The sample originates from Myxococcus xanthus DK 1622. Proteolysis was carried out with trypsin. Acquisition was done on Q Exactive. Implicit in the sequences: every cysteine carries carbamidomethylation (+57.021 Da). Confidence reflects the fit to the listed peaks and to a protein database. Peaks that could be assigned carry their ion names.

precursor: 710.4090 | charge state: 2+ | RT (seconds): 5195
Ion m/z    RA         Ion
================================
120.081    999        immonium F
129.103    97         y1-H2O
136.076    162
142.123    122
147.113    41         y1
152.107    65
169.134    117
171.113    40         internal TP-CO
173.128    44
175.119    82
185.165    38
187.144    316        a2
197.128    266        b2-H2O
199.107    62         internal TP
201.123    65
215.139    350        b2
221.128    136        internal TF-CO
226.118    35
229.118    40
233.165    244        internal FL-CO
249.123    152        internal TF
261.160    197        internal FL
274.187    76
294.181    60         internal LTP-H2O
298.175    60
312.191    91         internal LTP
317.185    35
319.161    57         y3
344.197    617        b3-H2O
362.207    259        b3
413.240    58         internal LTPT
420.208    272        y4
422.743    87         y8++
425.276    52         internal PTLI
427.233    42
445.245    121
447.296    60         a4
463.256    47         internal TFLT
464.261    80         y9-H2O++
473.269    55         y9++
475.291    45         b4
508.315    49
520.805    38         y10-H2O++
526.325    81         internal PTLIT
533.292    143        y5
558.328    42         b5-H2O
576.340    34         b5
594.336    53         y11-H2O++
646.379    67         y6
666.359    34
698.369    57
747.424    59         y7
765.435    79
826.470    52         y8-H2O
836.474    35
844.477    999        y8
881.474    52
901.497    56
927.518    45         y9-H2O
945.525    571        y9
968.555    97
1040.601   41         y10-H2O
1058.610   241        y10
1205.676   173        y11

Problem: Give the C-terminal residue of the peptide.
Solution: Lysine, i.e. K.

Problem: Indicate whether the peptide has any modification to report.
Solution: No reportable modification.

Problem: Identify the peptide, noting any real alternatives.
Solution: LTFLTPTLITGDK
Confidence in the match: secure, 99%